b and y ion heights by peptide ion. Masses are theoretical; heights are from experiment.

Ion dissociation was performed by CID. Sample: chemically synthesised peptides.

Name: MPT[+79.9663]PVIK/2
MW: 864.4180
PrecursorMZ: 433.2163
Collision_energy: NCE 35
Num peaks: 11
147.113 6 y1
229.101 11 b2
260.197 7 y2
359.265 4 y3
367.696 74 y6(2+)
410.115 23 b3
456.318 30 y4
606.236 7 b5
637.332 13 y5
719.320 6 b6
734.385 100 y6

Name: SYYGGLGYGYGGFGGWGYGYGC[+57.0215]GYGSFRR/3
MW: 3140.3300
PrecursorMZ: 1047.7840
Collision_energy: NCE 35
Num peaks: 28
530.243 4 y9(2+)
611.775 2 y10(2+)
640.285 7 y11(2+)
641.293 4 b6
698.314 2 b7
721.817 2 y12(2+)
750.328 12 y13(2+)
842.427 1 y7
843.368 9 y14(2+)
861.378 4 b8
871.878 3 y15(2+)
900.389 16 y16(2+)
918.399 1 b9
973.923 6 y17(2+)
1002.457 11 y8
1030.945 28 y19(2+)
1081.463 2 b10
1112.476 16 y20(2+)
1138.484 1 b11
1140.987 71 y21(2+)
1222.542 33 y10
1251.029 100 y23(2+)
1307.572 14 y24(2+)
1336.082 21 y25(2+)
1342.574 2 b13
1364.593 51 y26(2+)
1446.125 26 y27(2+)
1642.696 2 b16

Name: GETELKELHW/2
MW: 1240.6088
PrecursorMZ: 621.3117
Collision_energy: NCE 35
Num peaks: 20
187.071 2 b2
205.097 4 y1
288.119 4 b3
342.156 20 y2
413.235 5 y6(2+)
417.162 8 b4
455.240 18 y3
477.756 3 y7(2+)
519.267 100 b9(2+)
528.280 99 y8(2+)
530.246 9 b5
584.283 16 y4
658.341 3 b6
712.378 34 y5
787.383 24 b7
825.462 30 y6
900.467 37 b8
954.504 8 y7
1037.526 23 b9
1055.552 11 y8

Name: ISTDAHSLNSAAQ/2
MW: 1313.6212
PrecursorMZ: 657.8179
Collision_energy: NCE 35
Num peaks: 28
201.123 12 b2
218.114 7 y2
289.151 3 y3
302.171 3 b3
376.183 5 y4
417.198 3 b4
470.230 2 b9(2+)
488.235 3 b5
490.226 7 y5
507.236 1 y10(2+)
513.746 2 b10(2+)
549.265 49 b11(2+)
557.760 13 y11(2+)
584.783 100 b12(2+)
601.276 1 y12(2+)
603.310 5 y6
625.294 14 b6
690.342 1 y7
712.326 2 b7
825.410 16 b8
827.401 2 y8
898.438 3 y9
939.453 22 b9
1013.465 3 y10
1026.485 13 b10
1097.522 42 b11
1114.512 4 y11
1168.559 59 b12

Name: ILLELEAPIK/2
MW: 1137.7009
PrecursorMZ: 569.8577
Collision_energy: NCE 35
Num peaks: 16
227.175 36 b2
340.259 11 b3
357.250 16 y3
428.287 30 y4
456.774 29 y8(2+)
469.302 20 b4
513.316 5 y9(2+)
557.329 28 y5
582.386 6 b5
670.413 36 y6
711.429 16 b6
782.466 13 b7
799.456 41 y7
912.540 100 y8
992.603 5 b9
1025.624 4 y9

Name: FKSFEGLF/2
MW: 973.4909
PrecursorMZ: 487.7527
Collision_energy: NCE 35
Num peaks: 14
166.086 37 y1
276.171 24 b2
279.170 4 y2
336.192 7 y3
363.203 2 b3
405.213 19 b7(2+)
465.234 21 y4
510.271 6 b4
612.303 1 y5
639.314 20 b5
696.335 6 b6
699.335 29 y6
809.419 100 b7
827.430 4 y7

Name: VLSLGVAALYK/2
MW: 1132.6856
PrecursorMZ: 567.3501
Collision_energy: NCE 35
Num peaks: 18
213.160 22 b2
300.192 9 b3
310.176 10 y2
413.276 7 b4
423.260 7 y3
461.274 6 y9(2+)
470.297 6 b5
494.297 19 y4
517.816 3 y10(2+)
640.403 8 b7
664.403 13 y6
711.440 3 b8
721.424 64 y7
824.524 5 b9
834.508 11 y8
921.540 100 y9
987.587 4 b10
1034.625 2 y10

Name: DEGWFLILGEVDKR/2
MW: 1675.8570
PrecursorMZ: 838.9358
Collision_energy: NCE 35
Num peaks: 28
245.077 1 b2
302.098 4 b3
303.214 36 y2
418.241 4 y3
465.274 1 y8(2+)
488.178 8 b4
517.309 7 y4
521.816 2 y9(2+)
595.351 12 y10(2+)
635.246 10 b5
646.352 10 y5
688.390 8 y11(2+)
703.373 98 y6
716.901 37 y12(2+)
748.330 20 b6
781.422 56 y13(2+)
816.457 100 y7
861.414 16 b7
929.541 66 y8
974.498 13 b8
1031.520 4 b9
1042.625 50 y9
1160.562 6 b10
1189.694 42 y10
1259.631 6 b11
1374.658 9 b12
1375.773 8 y11
1432.795 2 y12

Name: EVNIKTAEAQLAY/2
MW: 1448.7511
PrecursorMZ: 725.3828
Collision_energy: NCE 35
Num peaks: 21
253.118 5 y2
343.161 2 b3
366.202 5 y3
456.245 6 b4
494.261 6 y4
542.785 8 b10(2+)
565.298 5 y5
584.340 5 b5
599.327 58 b11(2+)
611.327 2 y11(2+)
634.846 100 b12(2+)
685.388 5 b6
694.341 7 y6
756.425 6 b7
866.425 3 y8
885.468 9 b8
956.505 9 b9
994.520 6 y9
1084.563 14 b10
1197.647 9 b11
1221.647 1 y11

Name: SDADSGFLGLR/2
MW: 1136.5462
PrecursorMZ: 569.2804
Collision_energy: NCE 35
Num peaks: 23
175.119 15 y1
203.066 24 b2
274.103 20 b3
288.203 17 y2
331.703 4 y6(2+)
345.224 80 y3
375.219 4 y7(2+)
389.130 37 b4
432.732 4 y8(2+)
458.309 74 y4
468.251 28 y9(2+)
476.162 39 b5
525.764 24 y10(2+)
533.184 41 b6
605.377 35 y5
662.398 100 y6
680.252 30 b7
749.430 91 y7
793.336 48 b8
850.358 11 b9
864.457 57 y8
935.495 57 y9
963.442 15 b10

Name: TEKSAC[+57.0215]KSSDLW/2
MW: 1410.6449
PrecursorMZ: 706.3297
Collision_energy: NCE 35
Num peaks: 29
205.097 4 y1
231.098 7 b2
318.181 17 y2
359.193 6 b3
403.197 9 b7(2+)
433.208 2 y3
446.225 12 b4
446.713 8 b8(2+)
448.203 2 y7(2+)
483.721 2 y8(2+)
490.229 6 b9(2+)
517.262 18 b5
520.240 4 y4
547.743 27 b10(2+)
591.285 100 y10(2+)
604.285 86 b11(2+)
607.272 5 y5
655.806 8 y11(2+)
677.292 25 b6
735.367 14 y6
805.387 23 b7
892.419 6 b8
895.398 21 y7
966.435 22 y8
979.451 8 b9
1053.467 54 y9
1094.478 32 b10
1181.562 9 y10
1207.562 17 b11

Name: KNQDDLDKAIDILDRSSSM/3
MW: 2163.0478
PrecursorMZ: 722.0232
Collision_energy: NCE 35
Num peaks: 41
237.090 3 y2
243.145 2 b2
324.122 1 y3
357.674 1 b6(2+)
371.204 2 b3
411.154 2 y4
454.729 1 y8(2+)
479.235 3 b8(2+)
486.231 9 b4
514.754 13 b9(2+)
567.255 20 y5
568.784 5 y10(2+)
571.296 37 b10(2+)
601.258 13 b5
604.303 3 y11(2+)
628.810 36 b11(2+)
668.350 20 y12(2+)
682.282 41 y6
685.352 34 b12(2+)
714.342 3 b6
741.894 18 b13(2+)
782.406 9 y14(2+)
795.367 68 y7
799.407 17 b14(2+)
829.369 27 b7
839.919 19 y15(2+)
877.458 16 b15(2+)
897.433 10 y16(2+)
908.451 50 y8
920.974 7 b16(2+)
957.464 15 b8
961.462 9 y17(2+)
964.490 27 b17(2+)
1008.006 28 b18(2+)
1018.484 100 y18(2+)
1023.478 64 y9
1028.501 4 b9
1136.562 22 y10
1141.585 2 b10
1207.599 10 y11
1256.612 2 b11

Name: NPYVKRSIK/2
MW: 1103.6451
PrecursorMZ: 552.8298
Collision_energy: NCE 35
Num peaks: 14
347.229 14 y3
375.166 43 b3
423.235 14 b7(2+)
447.282 86 y7(2+)
474.235 36 b4
479.777 71 b8(2+)
495.808 100 y8(2+)
503.330 71 y4
602.330 14 b5
631.425 43 y5
730.493 36 y6
758.431 7 b6
893.557 21 y7
958.547 36 b8